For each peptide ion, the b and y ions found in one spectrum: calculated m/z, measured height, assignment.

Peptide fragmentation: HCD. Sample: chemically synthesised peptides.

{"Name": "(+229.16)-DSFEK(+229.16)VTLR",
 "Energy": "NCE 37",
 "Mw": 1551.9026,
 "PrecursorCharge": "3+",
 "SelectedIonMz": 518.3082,
 "peak_list": [[175.12,94,"y1"],[288.20,7,"y2"],[345.20,31,"b1"],[389.25,7,"y3"],[423.29,22,"y5 2+"],[432.23,15,"b2"],[487.81,6,"y6 2+"],[488.32,11,"y4"],[533.30,100,"b5 2+"],[561.35,8,"y7 2+"],[579.30,18,"b3"],[582.84,62,"b6 2+"],[604.86,77,"y8 2+"],[633.36,76,"b7 2+"],[689.90,48,"b8 2+"],[708.34,19,"b4"],[845.58,2,"y5"],[974.62,1,"y6"]]}

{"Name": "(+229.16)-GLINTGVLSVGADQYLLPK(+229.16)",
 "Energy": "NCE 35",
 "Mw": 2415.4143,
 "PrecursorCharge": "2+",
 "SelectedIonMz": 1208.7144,
 "peak_list": [[287.19,5,"b1"],[376.28,15,"y1"],[400.28,14,"b2"],[473.33,100,"y2"],[513.36,14,"b3"],[586.41,16,"y3"],[627.40,12,"b4"],[699.50,5,"y4"],[728.45,8,"b5"],[785.47,15,"b6"],[862.56,2,"y5"],[884.54,26,"b7"],[990.62,6,"y6"],[997.62,23,"b8"],[1084.66,15,"b9"],[1176.68,6,"y8"],[1183.72,9,"b10"],[1233.70,5,"y9"],[1240.75,7,"b11"],[1311.78,4,"b12"],[1419.80,3,"y11"],[1426.81,12,"b13"],[1554.87,4,"b14"],[1717.93,5,"b15"],[1831.02,9,"b16"],[1944.10,4,"b17"]]}

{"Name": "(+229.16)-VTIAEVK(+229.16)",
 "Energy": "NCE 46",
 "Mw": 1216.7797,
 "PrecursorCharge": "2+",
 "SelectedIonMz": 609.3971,
 "peak_list": [[329.24,88,"b1"],[376.28,69,"y1"],[430.29,100,"b2"],[475.34,44,"y2"],[543.37,44,"b3"],[604.39,23,"y3"],[614.41,45,"b4"],[675.42,35,"y4"],[743.45,41,"b5"],[788.51,10,"y5"],[842.52,7,"b6"],[889.56,14,"y6"]]}

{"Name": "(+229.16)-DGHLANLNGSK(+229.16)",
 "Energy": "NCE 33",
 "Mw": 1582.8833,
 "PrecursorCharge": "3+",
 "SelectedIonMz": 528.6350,
 "peak_list": [[270.14,39,"b3 2+"],[326.68,46,"b4 2+"],[345.20,3,"b1"],[362.20,45,"b5 2+"],[376.28,16,"y1"],[402.22,6,"b2"],[419.22,100,"b6 2+"],[463.31,15,"y2"],[475.77,24,"b7 2+"],[520.33,55,"y3"],[532.79,8,"b8 2+"],[539.28,74,"b3"],[561.30,3,"b9 2+"],[634.37,60,"y4"],[652.36,14,"b4"],[723.40,11,"b5"],[747.46,12,"y5"],[837.44,8,"b6"],[861.50,11,"y6"],[932.54,4,"y7"],[950.53,2,"b7"]]}

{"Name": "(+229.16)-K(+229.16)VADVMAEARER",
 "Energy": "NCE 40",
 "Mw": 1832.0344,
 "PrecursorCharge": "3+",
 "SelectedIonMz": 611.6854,
 "peak_list": [[175.12,50,"y1"],[266.15,10,"y4 2+"],[294.22,14,"b1 2+"],[304.16,6,"y2"],[343.75,9,"b2 2+"],[366.19,2,"y6 2+"],[379.27,7,"b3 2+"],[431.71,4,"y7 2+"],[436.78,100,"b4 2+"],[481.25,19,"y8 2+"],[486.32,19,"b5 2+"],[531.30,8,"y4"],[551.84,19,"b6 2+"],[587.36,10,"b7 2+"],[651.88,17,"b8 2+"],[660.34,2,"y5"],[686.50,2,"b2"],[687.40,4,"b9 2+"],[731.38,5,"y6"],[765.45,4,"b10 2+"],[862.42,4,"y7"],[872.56,14,"b4"],[961.49,7,"y8"],[971.63,2,"b5"],[1102.67,2,"b6"],[1147.55,2,"y10"],[1246.62,2,"y11"]]}

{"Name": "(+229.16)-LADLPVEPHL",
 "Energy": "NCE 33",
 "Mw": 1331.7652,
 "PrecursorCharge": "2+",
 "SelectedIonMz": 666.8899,
 "peak_list": [[269.16,38,"y2"],[343.25,8,"b1"],[366.21,100,"y3"],[414.29,5,"b2"],[495.26,5,"y4"],[529.32,49,"b3"],[601.34,21,"b9 2+"],[642.40,60,"b4"],[691.38,5,"y6"],[739.46,8,"b5"],[804.46,7,"y7"],[838.52,25,"b6"],[967.57,77,"b7"],[990.53,1,"y9"],[1064.62,2,"b8"]]}